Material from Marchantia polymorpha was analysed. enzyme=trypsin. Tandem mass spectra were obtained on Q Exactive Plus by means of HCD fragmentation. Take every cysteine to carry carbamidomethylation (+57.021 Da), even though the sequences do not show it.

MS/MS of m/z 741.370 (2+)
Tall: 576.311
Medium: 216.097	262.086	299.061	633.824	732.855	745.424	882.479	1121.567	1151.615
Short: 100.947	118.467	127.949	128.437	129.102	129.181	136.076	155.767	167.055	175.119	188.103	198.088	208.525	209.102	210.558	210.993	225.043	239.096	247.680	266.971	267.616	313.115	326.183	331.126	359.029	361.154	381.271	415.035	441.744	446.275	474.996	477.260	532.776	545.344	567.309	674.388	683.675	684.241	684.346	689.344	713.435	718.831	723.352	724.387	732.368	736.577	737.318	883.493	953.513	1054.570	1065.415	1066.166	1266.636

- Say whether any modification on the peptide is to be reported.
  No reportable modification.

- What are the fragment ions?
  175.119 [y(1)]; 446.275 [y(4)]; 545.344 [y(5)]; 674.388 [y(6)]; 745.424 [y(7)]; 882.479 [y(8)]; 441.744 [y(8)++]; 953.513 [y(9)]; 477.260 [y(9)++]; 1054.570 [y(10)]; 1151.615 [y(11)]; 576.311 [y(11)++]; 1266.636 [y(12)]; 633.824 [y(12)++]; 684.346 [y(13)++]; 216.097 [b(2)]; 331.126 [b(3)]; 737.318 [b(7)]; 567.309 [y(11)-H2O++]; 198.088 [b(2)-H2O]; 313.115 [b(3)-H2O]; 188.103 [a(2)]; 732.368 [precursor-H2O++]; 732.855 [precursor-NH3++]; 209.102 [int(AH)]

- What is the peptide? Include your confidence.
  1) NTDPTAHAEVTAVR: 0.99